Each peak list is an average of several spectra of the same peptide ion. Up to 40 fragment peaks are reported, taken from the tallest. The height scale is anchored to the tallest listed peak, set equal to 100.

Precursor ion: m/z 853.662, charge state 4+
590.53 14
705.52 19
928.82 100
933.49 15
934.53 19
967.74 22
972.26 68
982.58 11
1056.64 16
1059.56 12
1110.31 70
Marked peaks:
m/z 928.82: b16(2+)
m/z 972.26: b17(2+) +S
m/z 1110.31: b19(2+) +YL
m/z 933.49: y8-H2O
m/z 934.53: y8-NH3
Best candidate: TNLHIAGC(cam)KDDIEQFISYLQNVNFNSENK
Estimated confidence: 60%
Other possibilities: anything else (prob. 40%)

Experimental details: The sample was sourced from Plasmodium falciparum. Fragmentation | CID. Fragment masses are of low resolution, good to about 0.5 m/z.